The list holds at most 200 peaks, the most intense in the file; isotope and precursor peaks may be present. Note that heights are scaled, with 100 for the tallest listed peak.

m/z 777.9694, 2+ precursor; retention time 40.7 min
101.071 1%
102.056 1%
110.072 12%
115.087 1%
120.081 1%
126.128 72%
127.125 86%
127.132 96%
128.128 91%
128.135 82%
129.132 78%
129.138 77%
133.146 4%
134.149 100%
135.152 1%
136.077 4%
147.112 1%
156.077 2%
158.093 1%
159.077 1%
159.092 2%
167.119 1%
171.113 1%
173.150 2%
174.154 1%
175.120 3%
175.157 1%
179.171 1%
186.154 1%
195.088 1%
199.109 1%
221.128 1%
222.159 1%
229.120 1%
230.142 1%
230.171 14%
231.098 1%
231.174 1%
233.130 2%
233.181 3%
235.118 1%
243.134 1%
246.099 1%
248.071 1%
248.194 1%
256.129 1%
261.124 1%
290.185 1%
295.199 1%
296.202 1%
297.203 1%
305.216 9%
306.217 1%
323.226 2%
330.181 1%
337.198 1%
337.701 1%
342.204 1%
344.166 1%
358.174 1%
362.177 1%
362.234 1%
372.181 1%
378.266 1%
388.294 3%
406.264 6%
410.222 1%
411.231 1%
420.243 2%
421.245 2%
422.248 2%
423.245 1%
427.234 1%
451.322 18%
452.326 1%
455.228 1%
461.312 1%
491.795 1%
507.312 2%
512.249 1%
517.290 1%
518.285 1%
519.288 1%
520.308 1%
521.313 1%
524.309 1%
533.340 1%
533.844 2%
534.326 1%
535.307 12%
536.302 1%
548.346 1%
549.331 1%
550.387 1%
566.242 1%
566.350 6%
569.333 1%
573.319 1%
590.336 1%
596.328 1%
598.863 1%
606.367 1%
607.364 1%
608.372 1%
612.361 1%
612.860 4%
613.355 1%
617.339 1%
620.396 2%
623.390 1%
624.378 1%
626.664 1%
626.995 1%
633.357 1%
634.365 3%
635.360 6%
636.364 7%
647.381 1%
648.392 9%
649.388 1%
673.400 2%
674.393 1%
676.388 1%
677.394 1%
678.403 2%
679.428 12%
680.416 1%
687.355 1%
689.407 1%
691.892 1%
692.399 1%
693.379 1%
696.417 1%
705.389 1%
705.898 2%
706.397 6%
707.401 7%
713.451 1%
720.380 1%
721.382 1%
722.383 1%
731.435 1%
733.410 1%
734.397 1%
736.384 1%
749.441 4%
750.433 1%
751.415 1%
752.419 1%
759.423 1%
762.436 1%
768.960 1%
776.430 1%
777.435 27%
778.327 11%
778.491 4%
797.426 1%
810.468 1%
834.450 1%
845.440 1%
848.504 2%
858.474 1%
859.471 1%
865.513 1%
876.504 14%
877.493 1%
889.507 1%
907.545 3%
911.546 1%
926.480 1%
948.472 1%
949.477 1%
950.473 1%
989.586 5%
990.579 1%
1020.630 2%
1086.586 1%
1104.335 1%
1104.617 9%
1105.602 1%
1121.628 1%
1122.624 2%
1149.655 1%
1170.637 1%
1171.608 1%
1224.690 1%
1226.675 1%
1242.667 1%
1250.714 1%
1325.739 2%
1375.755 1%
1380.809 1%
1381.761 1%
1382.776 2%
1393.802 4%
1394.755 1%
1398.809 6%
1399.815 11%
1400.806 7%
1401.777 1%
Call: [TMTpro]-TELEVLDK[TMTpro]
Confidence in the match: 99%
Mods: a TMTpro tag on the N-terminus and a TMTpro tag on K8
Calculated mass: 1553.9162 Da
Share of listed intensity explained: 74%
Backbone bonds with an ion: 6 of 7
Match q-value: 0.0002
Neutral mass: 1553.924 Da
Stretches of unproven order: E4-V5
Peak assignments:
134.149	reporter ion
127.132	reporter ion
128.128	reporter ion
127.125	reporter ion
128.135	reporter ion
129.132	reporter ion
129.138	reporter ion
126.128	reporter ion
451.322	y1
876.504	b5
535.307	b2
679.428	y3
305.216	tag ion
1104.617	b7
648.392	b3
566.350	y2
406.264	b1
989.586	b6
133.146	reporter ion
907.545	y5
848.504	a5
620.396	a3
507.312	a2
1020.630	y6
378.266	a1
102.056	imm E
135.152	reporter ion
768.960	prec-H2O^2+
452.326	y1 isotope
759.423	b4-H2O
372.181	int ELE
306.217	tag ion isotope
342.204	int LEV

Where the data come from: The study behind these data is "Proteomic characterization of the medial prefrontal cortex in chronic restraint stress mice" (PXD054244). organism=Mus musculus. For digestion, trypsin was used. Instrument of acquisition: Orbitrap Fusion Lumos.